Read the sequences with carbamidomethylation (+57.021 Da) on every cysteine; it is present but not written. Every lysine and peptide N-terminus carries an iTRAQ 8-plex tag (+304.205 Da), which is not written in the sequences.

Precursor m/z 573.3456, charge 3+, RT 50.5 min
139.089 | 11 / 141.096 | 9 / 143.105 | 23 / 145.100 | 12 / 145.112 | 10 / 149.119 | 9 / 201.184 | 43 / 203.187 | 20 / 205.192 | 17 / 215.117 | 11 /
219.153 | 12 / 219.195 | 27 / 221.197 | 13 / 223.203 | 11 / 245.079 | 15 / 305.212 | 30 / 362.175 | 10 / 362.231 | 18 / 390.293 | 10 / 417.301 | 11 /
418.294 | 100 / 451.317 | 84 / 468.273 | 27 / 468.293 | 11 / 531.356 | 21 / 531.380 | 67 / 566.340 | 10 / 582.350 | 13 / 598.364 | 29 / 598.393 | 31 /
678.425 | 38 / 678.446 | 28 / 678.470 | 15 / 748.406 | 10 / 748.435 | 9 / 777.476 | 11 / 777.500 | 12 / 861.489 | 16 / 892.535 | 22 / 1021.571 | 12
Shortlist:
  IIFVDEVFK - firm, 99%
PTMs: only the fixed ones | Molecular formula: C69[13C]14H132N16[15N]2O20 | Theoretical neutral mass: 1717.0276 Da | Error: -7.3 ppm | Share of listed intensity explained: 45% | Cleavages seen: 8 of 8 | Protein match: E3 ubiquitin-protein ligase UHRF (UHRF1, A0ABI8ARN1) | Protein's organism: Felis catus | Observed mass: 1717.015 Da
Peak identities: tag ion = 305.21; a1 = 390.29; b1 = 418.29; y1 = 451.32; b2 = 531.38; y2 = 598.39; b3 = 678.45; b4 = 777.50; b5 = 892.54; b6 = 1021.57

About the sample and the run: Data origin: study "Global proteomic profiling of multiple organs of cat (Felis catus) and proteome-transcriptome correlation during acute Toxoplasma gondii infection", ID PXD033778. The sample is from Felis catus. The digest was prepared with trypsin. The peptides were measured on TripleTOF 5600.